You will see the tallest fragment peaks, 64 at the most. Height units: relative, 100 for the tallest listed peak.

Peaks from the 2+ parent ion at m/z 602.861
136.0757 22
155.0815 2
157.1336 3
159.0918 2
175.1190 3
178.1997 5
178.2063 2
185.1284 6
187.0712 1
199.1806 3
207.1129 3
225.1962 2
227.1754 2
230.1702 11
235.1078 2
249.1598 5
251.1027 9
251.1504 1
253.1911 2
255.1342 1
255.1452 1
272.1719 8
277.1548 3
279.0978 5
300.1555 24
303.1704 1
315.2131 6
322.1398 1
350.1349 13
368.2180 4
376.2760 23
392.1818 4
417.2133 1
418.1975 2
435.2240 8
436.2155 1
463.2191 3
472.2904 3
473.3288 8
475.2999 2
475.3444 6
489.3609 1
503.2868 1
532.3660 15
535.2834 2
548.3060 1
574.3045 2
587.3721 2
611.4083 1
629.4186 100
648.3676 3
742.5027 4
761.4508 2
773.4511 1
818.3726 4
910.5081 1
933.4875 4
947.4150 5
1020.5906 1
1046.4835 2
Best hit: IADYLPGVK[TMT6plex] - 99%
Modified residues: a TMT 6/10/11-plex tag on K9; Chemical formula: C54[13C]4H94N11[15N]O15; Calculated monoisotopic mass: 1203.7066 Da; Share of listed intensity explained: 75%; Bonds covered: 7 of 8; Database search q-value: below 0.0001; Protein: Monocarboxylate transporter 10 (Slc16a10, Q3U9N9); Precursor neutral mass: 1203.707 Da; Stretches of unproven order: I1-A2
Fragment ions: y1 +K[TMT6plex] = 376.28; y2 +V = 475.34; y3 +G = 532.37; y4 +P = 629.42; y4²⁺ = 315.21; y5 +L = 742.50; y7 +DY = 1020.59; b2 +IA = 185.13; b3 +D = 300.16; b4 +Y = 463.22; y4-H2O = 611.41; a2 = 157.13; a4 = 435.22; internal-PG = 155.08; internal-AD = 187.07; internal-YL-CO = 249.16; internal-DY-CO = 251.10; internal-YL = 277.15; internal-DY = 279.10; internal-ADY = 350.13; internal-DYL = 392.18; immonium Y = 136.08; intact tag = 230.17

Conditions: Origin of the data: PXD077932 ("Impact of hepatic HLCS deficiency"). Species of origin: Mus musculus. Conditions of this sample: run type: fraction series; material: liver; genotype: Hlcs floxed; time: 24 h fasted; tmt mix: eGFP-injected control and iCre-injected Hlcs liver knockout; fraction: 3. Cleaved with trypsin. Instrument: Orbitrap Fusion Lumos, HCD.